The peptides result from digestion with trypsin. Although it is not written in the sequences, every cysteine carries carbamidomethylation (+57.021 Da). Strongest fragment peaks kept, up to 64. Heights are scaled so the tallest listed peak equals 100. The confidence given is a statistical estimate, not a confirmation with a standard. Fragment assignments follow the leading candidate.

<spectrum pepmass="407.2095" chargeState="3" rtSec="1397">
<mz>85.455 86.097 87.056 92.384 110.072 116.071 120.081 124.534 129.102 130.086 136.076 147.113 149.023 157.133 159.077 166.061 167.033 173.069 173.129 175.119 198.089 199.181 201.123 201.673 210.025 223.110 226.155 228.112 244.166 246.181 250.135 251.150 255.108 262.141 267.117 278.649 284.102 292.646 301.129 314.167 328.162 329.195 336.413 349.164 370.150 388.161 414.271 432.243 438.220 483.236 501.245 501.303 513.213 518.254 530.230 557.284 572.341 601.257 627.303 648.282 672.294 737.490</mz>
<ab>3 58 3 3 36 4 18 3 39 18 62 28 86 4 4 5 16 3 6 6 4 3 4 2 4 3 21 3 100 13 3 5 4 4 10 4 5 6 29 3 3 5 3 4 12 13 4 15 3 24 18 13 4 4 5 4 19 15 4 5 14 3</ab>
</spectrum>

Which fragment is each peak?
147.113: y1 +K, 244.166: y2 +P, 414.271: y4 +GL, 501.303: y5 +S, 572.341: y6 +A, 301.129: b2 +YH, 388.161: b3 +S, 501.245: b4 +L, 648.282: b5 +M(ox), 129.102: y1-18, 130.086: y1-17, 226.155: y2-18, 370.150: b3-18, 483.236: b4-18, 159.077: internal AS, 173.129: internal SL-28, 201.123: internal SL, 86.097: imm. L/I, 110.072: imm. H, 136.076: imm. Y

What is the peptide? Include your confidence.
YHSLM(ox)ASGLPK
How sure: 0.99

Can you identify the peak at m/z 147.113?
You are looking at y1 at m/z 147.113, which corresponds to the last residue (K), charge 1+.

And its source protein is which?
Anthranilate synthase component 2 (trpG, O25868, Helicobacter pylori), residues 132 to 142.